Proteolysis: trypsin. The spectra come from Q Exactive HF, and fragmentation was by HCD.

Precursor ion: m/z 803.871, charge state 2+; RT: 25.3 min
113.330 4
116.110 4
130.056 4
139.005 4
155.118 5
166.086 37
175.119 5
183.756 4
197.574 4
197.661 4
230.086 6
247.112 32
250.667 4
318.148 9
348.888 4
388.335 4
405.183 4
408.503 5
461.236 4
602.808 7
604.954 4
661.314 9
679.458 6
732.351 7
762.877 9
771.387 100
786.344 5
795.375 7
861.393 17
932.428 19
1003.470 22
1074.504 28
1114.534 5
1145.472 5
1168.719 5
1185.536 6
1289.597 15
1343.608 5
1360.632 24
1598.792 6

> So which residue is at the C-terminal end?
Lysine, written K.

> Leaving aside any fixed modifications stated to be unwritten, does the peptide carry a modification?
Yes. Modification(s): oxidation on M2.

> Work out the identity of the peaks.
  461.236 y4
  661.314 y6
  732.351 y7
  861.393 y8
  932.428 y9
  1003.470 y10
  1074.504 y11
  1289.597 y13
  1360.632 y14
  247.112 b2
  318.148 b3
  405.183 b4
  1185.536 y12-NH3
  1343.608 y14-NH3

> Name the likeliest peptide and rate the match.
VM[Oxidation]ASQAAAEAAEDQAK
Confidence: 99%
Alternative assignments: none

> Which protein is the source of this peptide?
DNA mismatch repair protein MutS (mutS, P73769), residues 856 to 871.

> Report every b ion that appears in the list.
b2, b3 and b4.